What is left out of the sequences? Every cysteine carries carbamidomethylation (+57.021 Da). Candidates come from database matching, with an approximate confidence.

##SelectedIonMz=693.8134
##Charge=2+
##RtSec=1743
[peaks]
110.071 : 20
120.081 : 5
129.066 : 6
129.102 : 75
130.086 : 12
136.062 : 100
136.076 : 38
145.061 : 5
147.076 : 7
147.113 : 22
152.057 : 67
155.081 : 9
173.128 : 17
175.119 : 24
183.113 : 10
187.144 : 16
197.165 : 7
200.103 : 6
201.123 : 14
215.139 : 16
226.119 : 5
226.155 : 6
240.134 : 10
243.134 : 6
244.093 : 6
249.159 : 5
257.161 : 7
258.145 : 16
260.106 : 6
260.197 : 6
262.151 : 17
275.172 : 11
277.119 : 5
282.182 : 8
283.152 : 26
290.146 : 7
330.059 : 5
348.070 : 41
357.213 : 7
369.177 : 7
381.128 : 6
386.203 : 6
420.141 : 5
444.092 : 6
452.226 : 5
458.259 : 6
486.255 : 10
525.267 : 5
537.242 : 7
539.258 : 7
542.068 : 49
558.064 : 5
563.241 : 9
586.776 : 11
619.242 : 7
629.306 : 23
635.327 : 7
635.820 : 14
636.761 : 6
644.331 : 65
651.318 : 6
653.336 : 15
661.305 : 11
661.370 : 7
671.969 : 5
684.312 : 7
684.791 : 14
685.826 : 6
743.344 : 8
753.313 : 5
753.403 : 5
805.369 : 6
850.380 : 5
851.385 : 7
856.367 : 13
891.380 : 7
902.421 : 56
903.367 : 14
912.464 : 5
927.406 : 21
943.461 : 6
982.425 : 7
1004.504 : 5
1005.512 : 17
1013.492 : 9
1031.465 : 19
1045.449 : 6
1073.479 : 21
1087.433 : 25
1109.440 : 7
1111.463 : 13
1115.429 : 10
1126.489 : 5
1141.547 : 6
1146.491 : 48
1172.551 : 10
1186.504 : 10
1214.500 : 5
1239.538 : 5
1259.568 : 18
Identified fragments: 147.113 -> y1 +K, 275.172 -> y2 +Q, 525.267 -> y4 +SY, 856.367 -> y7 +TDD, 927.406 -> y8 +A, 1087.433 -> y9 +C, 1186.504 -> y10 +V, 201.123 -> b2 +VT, 129.102 -> y1-H2O, 130.086 -> y1-NH3, 257.161 -> y2-H2O, 258.145 -> y2-NH3, 183.113 -> b2-H2O, 282.182 -> b3-H2O, 173.128 -> a2, 136.076 -> imm Y
Likeliest peptide: VTVCATDDSYQK
How sure: 0.99
PTMs: only the fixed ones | Theoretical neutral mass: 1385.6133 Da | Error: -0.8 ppm | Explained intensity: 21% | Backbone bonds with an ion: 7 of 11 | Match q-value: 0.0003 | From protein: RNA polymerase II elongation factor ELL (Ell, O08856) | Location: 118-129 | Observed mass: 1385.612 Da | Residues whose order the peaks leave open: V1-T2, T6-D8, S9-Y10

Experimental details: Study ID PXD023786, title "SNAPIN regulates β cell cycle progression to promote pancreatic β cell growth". The sample originates from Mus musculus. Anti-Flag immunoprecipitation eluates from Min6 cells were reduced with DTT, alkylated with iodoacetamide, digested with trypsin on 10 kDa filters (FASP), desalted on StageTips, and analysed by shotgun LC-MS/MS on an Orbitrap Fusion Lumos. The sample: strain: Min6; material: pancreatic beta cell line cells; treatment: anti-Flag pull-down; extract: Flag immunoprecipitation eluate. Proteins were subjected to digestion with trypsin. Data were collected with HCD fragmentation on Orbitrap Fusion Lumos.